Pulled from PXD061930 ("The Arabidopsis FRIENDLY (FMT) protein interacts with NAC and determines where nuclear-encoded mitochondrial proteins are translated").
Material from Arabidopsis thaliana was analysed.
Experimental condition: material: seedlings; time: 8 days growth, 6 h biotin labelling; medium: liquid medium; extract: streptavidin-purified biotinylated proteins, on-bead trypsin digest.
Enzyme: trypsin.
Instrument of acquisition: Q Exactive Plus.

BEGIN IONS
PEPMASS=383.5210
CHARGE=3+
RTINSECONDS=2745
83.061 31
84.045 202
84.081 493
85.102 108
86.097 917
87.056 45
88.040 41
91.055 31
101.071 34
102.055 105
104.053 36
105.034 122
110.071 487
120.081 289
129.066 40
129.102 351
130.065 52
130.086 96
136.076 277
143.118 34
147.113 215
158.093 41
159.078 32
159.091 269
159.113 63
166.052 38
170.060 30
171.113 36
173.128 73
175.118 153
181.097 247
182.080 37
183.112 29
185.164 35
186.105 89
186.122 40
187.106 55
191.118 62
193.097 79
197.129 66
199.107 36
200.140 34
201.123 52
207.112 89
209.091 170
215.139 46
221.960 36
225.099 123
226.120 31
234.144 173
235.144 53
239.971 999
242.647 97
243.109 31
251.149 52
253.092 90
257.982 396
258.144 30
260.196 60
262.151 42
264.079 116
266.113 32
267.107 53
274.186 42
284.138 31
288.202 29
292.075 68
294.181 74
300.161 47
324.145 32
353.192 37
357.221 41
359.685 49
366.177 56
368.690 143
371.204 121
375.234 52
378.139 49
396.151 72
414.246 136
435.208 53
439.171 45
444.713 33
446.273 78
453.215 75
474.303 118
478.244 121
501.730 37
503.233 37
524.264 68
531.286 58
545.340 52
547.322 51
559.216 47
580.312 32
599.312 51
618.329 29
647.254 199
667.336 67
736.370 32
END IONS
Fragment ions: 84.045 = immonium E-H2O | 84.081 = immonium K-NH3 | 86.097 = immonium L/I | 88.040 = immonium D | 102.055 = a1 | 110.071 = immonium H | 129.102 = y1-H2O | 130.086 = y1-NH3 | 147.113 = y1 | 159.091 = immonium W | 186.105 = y3++ | 199.107 = a2 | 209.091 = b2-H2O | 234.144 = y2 | 242.647 = y4++ | 300.161 = y5++ | 353.192 = y3-H2O | 359.685 = y6-H2O++ | 366.177 = internal HDL | 368.690 = y6++ | 371.204 = y3 | 439.171 = internal WHD | 453.215 = y7-NH3++ | 501.730 = b8++ | 503.233 = internal HDLH | 599.312 = y5 | 647.254 = b5-H2O | 736.370 = y6
Rank 1: EPWHDLHSK
Conf.: 99%
Modifications: none; Elemental formula: C52H73N15O15; Precursor mass error: +0.1 ppm; Matched intensity: 44%; Cleavages seen: 6 of 8; Neutral mass: 1147.541 Da; Residues whose order the peaks leave open: E1-W3